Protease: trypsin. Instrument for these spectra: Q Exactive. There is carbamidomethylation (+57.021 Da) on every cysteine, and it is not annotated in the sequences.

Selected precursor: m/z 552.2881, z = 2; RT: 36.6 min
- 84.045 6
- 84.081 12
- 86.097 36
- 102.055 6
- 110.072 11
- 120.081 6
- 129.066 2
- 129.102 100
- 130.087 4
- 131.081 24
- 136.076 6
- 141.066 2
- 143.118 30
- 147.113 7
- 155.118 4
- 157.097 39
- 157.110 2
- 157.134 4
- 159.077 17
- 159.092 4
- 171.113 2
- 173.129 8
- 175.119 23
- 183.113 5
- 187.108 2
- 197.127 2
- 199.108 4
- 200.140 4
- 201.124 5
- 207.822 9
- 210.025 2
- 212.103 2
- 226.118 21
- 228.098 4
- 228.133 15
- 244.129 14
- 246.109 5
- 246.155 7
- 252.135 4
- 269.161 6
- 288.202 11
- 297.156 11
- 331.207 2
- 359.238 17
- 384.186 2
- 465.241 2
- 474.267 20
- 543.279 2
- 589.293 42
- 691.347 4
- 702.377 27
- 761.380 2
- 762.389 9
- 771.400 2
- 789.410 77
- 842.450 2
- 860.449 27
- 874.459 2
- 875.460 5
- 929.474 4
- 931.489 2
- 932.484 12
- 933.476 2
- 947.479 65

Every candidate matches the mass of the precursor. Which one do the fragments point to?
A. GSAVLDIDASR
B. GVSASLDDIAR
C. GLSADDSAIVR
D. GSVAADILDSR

B, peptide GVSASLDDIAR.

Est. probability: 99%
Annotated peaks: 175.119 is y1 | 246.155 is y2 | 359.238 is y3 | 474.267 is y4 | 589.293 is y5 | 702.377 is y6 | 789.410 is y7 | 860.449 is y8 | 947.479 is y9 | 157.097 is b2 | 244.129 is b3 | 771.400 is y7-H2O | 465.241 is y9-H2O++ | 226.118 is b3-H2O | 297.156 is b4-H2O | 384.186 is b5-H2O | 129.102 is a2 | 543.279 is precursor-H2O++ | 131.081 is SA-CO internal | 141.066 is SA-H2O internal | 159.077 is SA internal | 173.129 is SL-CO internal | 183.113 is SL-H2O internal | 187.108 is VS internal | 201.124 is SL internal | 228.098 is SAS-H2O internal | 246.109 is SAS internal | 86.097 is imm(L/I)